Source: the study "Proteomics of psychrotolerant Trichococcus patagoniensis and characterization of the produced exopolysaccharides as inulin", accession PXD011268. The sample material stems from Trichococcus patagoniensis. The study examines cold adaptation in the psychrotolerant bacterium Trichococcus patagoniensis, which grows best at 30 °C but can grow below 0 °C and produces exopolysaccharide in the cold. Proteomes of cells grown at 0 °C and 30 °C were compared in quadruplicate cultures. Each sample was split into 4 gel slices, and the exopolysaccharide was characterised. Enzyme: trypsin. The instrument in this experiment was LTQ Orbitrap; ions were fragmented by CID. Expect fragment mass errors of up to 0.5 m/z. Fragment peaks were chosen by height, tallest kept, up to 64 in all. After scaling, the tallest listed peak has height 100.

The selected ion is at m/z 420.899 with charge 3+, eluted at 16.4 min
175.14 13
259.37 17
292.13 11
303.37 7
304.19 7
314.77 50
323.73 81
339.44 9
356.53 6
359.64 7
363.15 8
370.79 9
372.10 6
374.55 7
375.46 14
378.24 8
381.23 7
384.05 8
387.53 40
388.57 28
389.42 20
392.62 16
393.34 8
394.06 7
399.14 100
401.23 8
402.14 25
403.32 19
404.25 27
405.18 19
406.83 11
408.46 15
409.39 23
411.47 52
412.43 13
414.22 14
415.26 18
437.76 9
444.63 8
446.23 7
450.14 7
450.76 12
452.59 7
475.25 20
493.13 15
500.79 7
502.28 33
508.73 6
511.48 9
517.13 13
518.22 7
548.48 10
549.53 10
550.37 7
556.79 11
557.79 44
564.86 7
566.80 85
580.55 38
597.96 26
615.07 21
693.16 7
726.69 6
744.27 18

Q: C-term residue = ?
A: Arginine, i.e. R.

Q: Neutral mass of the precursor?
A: By the relation M = (m/z − 1.00728) × 3, M is 1259.675 Da.

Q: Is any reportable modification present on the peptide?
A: No modifications to list.

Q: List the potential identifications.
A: KEEIDELTKR
Assignment confidence: near certain

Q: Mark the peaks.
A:
175.14,y1
259.37,y4^2
303.37,y2
323.73,y5^2
381.23,y6^2
404.25,y3
437.76,y7^2
502.28,y8^2
517.13,y4
566.80,y9^2
615.07,b5
744.27,b6